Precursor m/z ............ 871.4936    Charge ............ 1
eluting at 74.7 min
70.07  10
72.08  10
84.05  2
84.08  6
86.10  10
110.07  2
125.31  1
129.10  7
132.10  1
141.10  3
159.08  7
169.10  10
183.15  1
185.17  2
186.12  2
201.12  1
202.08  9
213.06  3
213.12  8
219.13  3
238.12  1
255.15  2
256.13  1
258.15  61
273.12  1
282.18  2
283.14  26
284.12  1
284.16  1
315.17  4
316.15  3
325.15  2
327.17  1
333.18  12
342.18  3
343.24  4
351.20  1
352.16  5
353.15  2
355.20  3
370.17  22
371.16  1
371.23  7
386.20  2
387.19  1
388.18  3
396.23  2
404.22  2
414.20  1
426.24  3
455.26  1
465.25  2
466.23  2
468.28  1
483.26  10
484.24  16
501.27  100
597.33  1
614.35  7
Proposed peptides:
- SAVIPANSL, probability 0.99
Mods: none | Precursor mass error: +6.0 ppm | Intensity explained: 83% | Bond coverage: 7 of 8 | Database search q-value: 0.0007 | Protein match: Sal-like protein 1 (SALL1, Q9NSC2) | Residues the ladder does not order: S1-A2
Ions assigned: y5 = 501.27; b3 = 258.15; int. PAN = 283.14; int. PANS = 370.17; y5-NH3 = 484.24; y3 = 333.18; immonium L/I = 86.10; y5-H2O = 483.26; immonium V = 72.08; immonium P = 70.07; int. PA = 169.10; int. NS = 202.08; y6 = 614.35; b2 = 159.08; b4 = 371.23; a4 = 343.24; y3-H2O = 315.17; y2 = 219.13; int. PA-CO = 141.10; y4 = 404.22; y4-H2O = 386.20; int. IPA = 282.18; int. IPAN = 396.23; int. ANS = 273.12; b5 = 468.28; y6-NH3 = 597.33; y1 = 132.10; y4-NH3 = 387.19; y2-H2O = 201.12

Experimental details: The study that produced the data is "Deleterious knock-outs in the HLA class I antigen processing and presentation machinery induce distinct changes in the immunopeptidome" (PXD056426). Organism(s): Homo sapiens. Conditions of this sample: strain: HAP1; material: cultured cells; extract: HLA class I immunopeptides (W6/32 immunoprecipitation). Was there a digestion step? No, the peptides were measured without protease treatment. Spectra were recorded on Q Exactive HF using HCD fragmentation.